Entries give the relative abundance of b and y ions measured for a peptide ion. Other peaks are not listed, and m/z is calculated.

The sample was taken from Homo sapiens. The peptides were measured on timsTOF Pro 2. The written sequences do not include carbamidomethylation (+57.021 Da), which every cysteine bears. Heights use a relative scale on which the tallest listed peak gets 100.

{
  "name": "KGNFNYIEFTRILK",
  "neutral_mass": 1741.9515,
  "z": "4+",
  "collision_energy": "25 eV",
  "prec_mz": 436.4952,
  "msms": [[300.1666, 36, "b3"], [389.2527, 72, "y6^2+"], [447.2350, 59, "b4"], [453.7740, 97, "y7^2+"], [510.3160, 100, "y8^2+"], [529.3820, 44, "y4"], [561.2780, 84, "b5"], [591.8477, 58, "y9^2+"], [630.4297, 55, "y5"], [724.3413, 60, "b6"], [777.4981, 76, "y6"], [906.5407, 30, "y7"]]
}

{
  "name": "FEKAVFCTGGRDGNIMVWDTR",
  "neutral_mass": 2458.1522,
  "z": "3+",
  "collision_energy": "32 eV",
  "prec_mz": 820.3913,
  "msms": [[770.3541, 81, "b14^2+"], [869.3934, 94, "y15^2+"], [941.9506, 99, "b17^2+"], [983.4655, 65, "b8"], [992.4619, 86, "y17^2+"], [1034.9902, 95, "b18^2+"], [1040.4869, 48, "b9"], [1092.5037, 87, "b19^2+"], [1097.5084, 44, "b10"], [1156.5492, 100, "y20^2+"]]
}

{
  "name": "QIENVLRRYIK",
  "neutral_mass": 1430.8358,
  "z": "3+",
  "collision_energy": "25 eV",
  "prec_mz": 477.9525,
  "msms": [[424.7769, 30, "y6^2+"], [474.3111, 17, "y7^2+"], [505.2987, 29, "b8^2+"], [531.3326, 45, "y8^2+"], [579.3613, 19, "y4"], [586.8304, 37, "b9^2+"], [595.8538, 100, "y9^2+"], [643.3724, 28, "b10^2+"], [652.3959, 43, "y10^2+"]]
}

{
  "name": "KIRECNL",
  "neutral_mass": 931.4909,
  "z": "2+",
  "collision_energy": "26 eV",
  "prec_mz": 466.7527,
  "msms": [[246.1448, 49, "y2"], [687.3607, 48, "b5"], [691.3192, 100, "y5"], [801.4036, 40, "b6"], [804.4033, 50, "y6"]]
}

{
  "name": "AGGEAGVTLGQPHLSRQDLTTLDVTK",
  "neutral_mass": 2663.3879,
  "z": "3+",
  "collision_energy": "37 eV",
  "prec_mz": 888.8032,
  "msms": [[347.2289, 38, "y3"], [386.1670, 51, "b5"], [443.1885, 5, "b6"], [542.2569, 81, "b7"], [643.3046, 25, "b8"], [645.3566, 45, "y11^2+"], [756.3887, 48, "b9"], [777.4352, 49, "y7"], [813.4101, 100, "b10"], [862.4705, 75, "y15^2+"], [887.9452, 18, "b18^2+"], [926.4998, 41, "y16^2+"], [941.4687, 31, "b11"], [955.0105, 56, "y17^2+"], [1011.5526, 44, "y18^2+"], [1062.0764, 23, "y19^2+"], [1111.6106, 91, "y20^2+"], [1140.1213, 41, "y21^2+"], [1159.5905, 27, "b23^2+"], [1175.5803, 19, "b13"], [1175.6399, 37, "y22^2+"], [1259.6484, 62, "b25^2+"]]
}

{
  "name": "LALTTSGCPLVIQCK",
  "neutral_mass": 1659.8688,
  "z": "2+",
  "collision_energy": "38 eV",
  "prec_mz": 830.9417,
  "msms": [[298.2125, 91, "b3"], [307.1435, 100, "y2"], [399.2602, 84, "b4"], [435.2020, 76, "y3"], [500.3079, 9, "b5"], [548.2861, 96, "y4"], [644.3614, 76, "b7"], [647.3545, 59, "y5"], [760.4386, 86, "y6"], [804.3920, 96, "b8"], [857.4913, 54, "y7"], [1074.5435, 66, "y9"], [1113.5973, 58, "b11"], [1161.5754, 26, "y10"], [1226.6813, 11, "b12"], [1262.6232, 44, "y11"], [1476.7549, 45, "y13"]]
}

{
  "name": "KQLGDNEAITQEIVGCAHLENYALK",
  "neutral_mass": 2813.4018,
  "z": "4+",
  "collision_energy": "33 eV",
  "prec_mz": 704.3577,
  "msms": [[260.1969, 52, "y2"], [331.2340, 31, "y3"], [370.2449, 39, "b3"], [428.7116, 52, "b8^2+"], [485.2536, 42, "b9^2+"], [494.2665, 36, "y8^2+"], [494.2973, 30, "y4"], [535.7775, 50, "b10^2+"], [599.8068, 24, "b11^2+"], [608.3402, 42, "y5"], [609.8004, 35, "y10^2+"], [638.3112, 84, "y11^2+"], [656.3362, 10, "b6"], [664.3281, 44, "b12^2+"], [687.8453, 32, "y12^2+"], [737.3828, 24, "y6"], [744.3874, 70, "y13^2+"], [785.3788, 65, "b7"], [808.9087, 54, "y14^2+"], [850.4669, 32, "y7"], [856.4159, 90, "b8"], [872.9380, 50, "y15^2+"], [914.4489, 33, "b17^2+"], [923.4618, 100, "y16^2+"], [969.5000, 38, "b9"], [980.0038, 35, "y17^2+"], [987.5258, 24, "y8"], [1015.5224, 4, "y18^2+"], [1039.5204, 43, "b19^2+"], [1058.5629, 18, "y9"], [1070.5476, 39, "b10"], [1198.6062, 24, "b11"], [1218.5936, 4, "y10"], [1275.6150, 43, "y11"], [1334.6554, 30, "b24^2+"], [1374.6835, 19, "y12"]]
}

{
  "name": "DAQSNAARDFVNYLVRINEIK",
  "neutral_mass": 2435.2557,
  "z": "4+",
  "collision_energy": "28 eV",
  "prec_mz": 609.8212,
  "msms": [[260.1969, 91, "y2"], [315.1299, 53, "b3"], [386.7374, 82, "y6^2+"], [402.1619, 59, "b4"], [465.2072, 55, "b9^2+"], [516.2049, 37, "b5"], [587.2420, 31, "b6"], [588.2756, 100, "b11^2+"], [616.3665, 56, "y5"], [631.3668, 66, "y10^2+"], [680.9010, 96, "y11^2+"], [811.9487, 70, "y13^2+"], [814.3802, 42, "b8"], [929.4072, 35, "b9"], [984.6201, 68, "y8"], [1061.5739, 82, "y18^2+"], [1089.0403, 82, "b19^2+"], [1147.6833, 28, "y9"], [1452.6503, 6, "b13"]]
}

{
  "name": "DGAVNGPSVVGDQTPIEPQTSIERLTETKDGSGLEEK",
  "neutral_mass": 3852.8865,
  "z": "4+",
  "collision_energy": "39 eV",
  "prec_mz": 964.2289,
  "msms": [[244.0928, 92, "b3"], [276.1554, 73, "y2"], [343.1612, 87, "b4"], [457.2041, 69, "b5"], [514.2256, 94, "b6"], [611.2784, 66, "b7"], [698.3104, 54, "b8"], [797.3788, 100, "b9"], [834.3840, 34, "y8"], [896.4472, 71, "b10"], [953.4687, 83, "b11"], [1109.5635, 61, "y20^2+"], [1279.1532, 72, "y23^2+"], [1329.6770, 54, "y24^2+"], [1529.2648, 92, "y28^2+"], [1636.7812, 16, "b17"]]
}